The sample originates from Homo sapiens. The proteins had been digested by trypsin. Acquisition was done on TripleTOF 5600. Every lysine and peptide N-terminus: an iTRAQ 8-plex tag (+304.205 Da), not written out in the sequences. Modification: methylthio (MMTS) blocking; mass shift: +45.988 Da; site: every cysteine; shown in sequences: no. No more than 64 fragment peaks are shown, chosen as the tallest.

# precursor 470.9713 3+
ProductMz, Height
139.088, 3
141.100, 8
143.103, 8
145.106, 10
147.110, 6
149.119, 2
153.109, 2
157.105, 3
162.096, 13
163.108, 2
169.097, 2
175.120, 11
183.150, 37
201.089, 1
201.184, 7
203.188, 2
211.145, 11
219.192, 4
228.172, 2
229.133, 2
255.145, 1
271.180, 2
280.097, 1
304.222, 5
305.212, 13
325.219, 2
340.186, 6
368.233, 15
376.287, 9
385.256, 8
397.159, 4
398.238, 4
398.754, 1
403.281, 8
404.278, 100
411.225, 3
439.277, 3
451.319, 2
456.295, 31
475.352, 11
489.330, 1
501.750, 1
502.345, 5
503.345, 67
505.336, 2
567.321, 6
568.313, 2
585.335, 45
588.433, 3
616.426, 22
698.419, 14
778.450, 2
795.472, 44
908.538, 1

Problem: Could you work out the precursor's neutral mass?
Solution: That works out to 1409.892 Da: (m/z − 1.00728) × 3.

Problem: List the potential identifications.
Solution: VVLPIEAPIR [high, 99%]

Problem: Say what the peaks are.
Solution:
- internal-AP, 169.097
- y1, 175.120
- internal-LP-28, 183.150
- internal-LP, 211.145
- y2-17, 271.180
- tag ion, 305.212
- internal-PIE, 340.186
- y3-17, 368.233
- a1, 376.287
- y3, 385.256
- y7^2, 398.238
- b1, 404.278
- internal-PIEA, 411.225
- y4, 456.295
- a2, 475.352
- b2, 503.345
- y5-18, 567.321
- y5-17, 568.313
- y5, 585.335
- a3, 588.433
- b3, 616.426
- y6, 698.419
- y7-17, 778.450
- y7, 795.472

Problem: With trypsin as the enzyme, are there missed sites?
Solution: Missed cleavages: none.

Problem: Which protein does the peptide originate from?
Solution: Cytochrome c oxidase subunit 2 (MT-CO2, P00403), residues 142 to 151.